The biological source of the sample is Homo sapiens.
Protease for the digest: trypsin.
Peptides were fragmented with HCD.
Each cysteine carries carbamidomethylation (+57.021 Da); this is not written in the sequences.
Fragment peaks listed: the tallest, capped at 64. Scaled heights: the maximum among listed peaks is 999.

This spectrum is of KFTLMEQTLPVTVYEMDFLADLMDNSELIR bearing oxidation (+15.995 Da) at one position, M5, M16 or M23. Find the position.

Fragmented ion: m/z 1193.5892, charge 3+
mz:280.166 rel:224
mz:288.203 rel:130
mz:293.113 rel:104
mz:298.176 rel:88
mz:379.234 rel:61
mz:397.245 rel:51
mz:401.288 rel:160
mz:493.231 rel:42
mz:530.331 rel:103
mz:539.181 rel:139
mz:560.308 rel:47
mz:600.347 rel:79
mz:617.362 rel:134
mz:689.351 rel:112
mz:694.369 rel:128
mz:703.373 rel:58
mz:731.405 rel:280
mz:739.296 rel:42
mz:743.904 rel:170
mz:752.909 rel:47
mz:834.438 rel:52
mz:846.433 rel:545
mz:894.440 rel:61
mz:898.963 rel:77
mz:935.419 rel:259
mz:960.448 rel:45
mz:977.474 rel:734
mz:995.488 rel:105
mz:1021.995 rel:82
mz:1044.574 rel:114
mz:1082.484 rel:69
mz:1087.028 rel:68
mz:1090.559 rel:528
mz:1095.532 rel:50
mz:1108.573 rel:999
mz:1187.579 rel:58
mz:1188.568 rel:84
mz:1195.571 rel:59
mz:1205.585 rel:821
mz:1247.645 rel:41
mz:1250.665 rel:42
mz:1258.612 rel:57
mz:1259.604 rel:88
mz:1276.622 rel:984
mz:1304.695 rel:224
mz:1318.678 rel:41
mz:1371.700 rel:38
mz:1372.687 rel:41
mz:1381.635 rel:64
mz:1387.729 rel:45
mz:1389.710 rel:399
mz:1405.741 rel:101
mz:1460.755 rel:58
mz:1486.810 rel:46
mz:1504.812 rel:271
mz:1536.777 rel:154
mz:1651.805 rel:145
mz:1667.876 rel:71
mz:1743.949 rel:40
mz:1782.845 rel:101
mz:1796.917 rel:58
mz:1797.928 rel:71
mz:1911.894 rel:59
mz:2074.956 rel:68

b(9) at 1108.573, b(11) at 1304.695 and b(13) at 1504.812: consistent with M5, not with M16. M5 accounts for b(9) at 1108.573, y(10) at 1205.585 and y(11) at 1276.622, which M23 cannot do. M5 is the modified position, so the peptide reads KFTLM(ox)EQTLPVTVYEMDFLADLMDNSELIR.

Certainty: 99%
Explained peaks: y(2) at 288.203, y(3) at 401.288, y(4) at 530.331, y(5) at 617.362, y(6) at 731.405, y(7) at 846.433, y(8) at 977.474, y(9) at 1090.559, y(10) at 1205.585, y(11) at 1276.622, y(12) at 1389.710, y(13) at 1536.777, y(14) at 1651.805, y(15) at 1782.845, y(16) at 1911.894, y(17) at 2074.956, b(7) at 894.440, b(8) at 995.488, b(9) at 1108.573, b(11) at 1304.695, b(12) at 1405.741, b(12)++ at 703.373, b(13) at 1504.812, b(13)++ at 752.909, b(14) at 1667.876, b(14)++ at 834.438, b(15) at 1796.917, b(15)++ at 898.963, b(17)++ at 1021.995, b(18)++ at 1095.532, y(8)-NH3 at 960.448, y(10)-NH3 at 1188.568, y(11)-H2O at 1258.612, y(11)-NH3 at 1259.604, y(12)-H2O at 1371.700, y(12)-NH3 at 1372.687, b(9)-CH4SO at 1044.574, b(12)-H2O at 1387.729, b(12)-H2O++ at 694.369, b(13)-H2O at 1486.810, b(13)-H2O++ at 743.904, int. PVT-H2O at 280.166, int. YE at 293.113, int. PVT at 298.176, int. PVTV at 397.245, int. TVYE at 493.231, int. YEMD at 539.181, int. PVTVY at 560.308, int. PVTVYE at 689.351, b(15) isotope at 1797.928